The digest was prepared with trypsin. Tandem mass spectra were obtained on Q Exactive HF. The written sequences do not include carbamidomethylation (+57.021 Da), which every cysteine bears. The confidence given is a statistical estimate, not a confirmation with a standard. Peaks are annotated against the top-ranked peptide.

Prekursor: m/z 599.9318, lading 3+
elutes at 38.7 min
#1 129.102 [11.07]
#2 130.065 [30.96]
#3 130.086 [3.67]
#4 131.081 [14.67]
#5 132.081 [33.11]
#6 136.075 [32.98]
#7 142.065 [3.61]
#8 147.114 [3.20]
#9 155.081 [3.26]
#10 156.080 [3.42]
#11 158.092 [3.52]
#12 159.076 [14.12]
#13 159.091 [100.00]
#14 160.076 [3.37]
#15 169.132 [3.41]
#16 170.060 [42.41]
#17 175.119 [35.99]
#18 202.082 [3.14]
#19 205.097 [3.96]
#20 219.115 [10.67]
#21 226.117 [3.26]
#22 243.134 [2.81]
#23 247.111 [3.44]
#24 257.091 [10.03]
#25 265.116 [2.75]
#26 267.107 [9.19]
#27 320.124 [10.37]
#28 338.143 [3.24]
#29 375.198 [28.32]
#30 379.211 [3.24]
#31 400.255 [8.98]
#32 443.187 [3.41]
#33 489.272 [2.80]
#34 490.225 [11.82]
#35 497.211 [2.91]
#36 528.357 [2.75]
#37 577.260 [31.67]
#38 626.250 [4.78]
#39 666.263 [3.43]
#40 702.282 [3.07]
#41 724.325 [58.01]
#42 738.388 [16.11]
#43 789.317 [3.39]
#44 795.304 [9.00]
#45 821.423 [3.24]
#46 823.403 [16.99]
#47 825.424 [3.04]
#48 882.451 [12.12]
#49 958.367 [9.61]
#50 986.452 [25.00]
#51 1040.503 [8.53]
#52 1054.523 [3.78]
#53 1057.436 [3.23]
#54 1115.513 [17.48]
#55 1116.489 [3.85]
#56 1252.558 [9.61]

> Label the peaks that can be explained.
131.081 (SA-28 internal) | 136.075 (immonium Y) | 158.092 (y1-17) | 159.076 (SA internal) | 159.091 (immonium W) | 175.119 (y1) | 202.082 (SN internal) | 267.107 (HE internal) | 338.143 (AHE internal) | 375.198 (y3) | 490.225 (y4) | 577.260 (y5) | 666.263 (b6-17) | 724.325 (y6) | 795.304 (b7-17) | 823.403 (y7) | 958.367 (b8-17) | 986.452 (y8) | 1057.436 (b9-17) | 1115.513 (y9) | 1252.558 (y10)

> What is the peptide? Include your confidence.
WSNSAHEYVFSDAER (prob. 0.99)

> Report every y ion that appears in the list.
y1, y3, y4, y5, y6, y7, y8, y9 and y10.

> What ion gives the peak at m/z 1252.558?
m/z 1252.558: y10, the last 10 residues (HEYVFSDAER), charge 1+.

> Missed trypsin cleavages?
None present.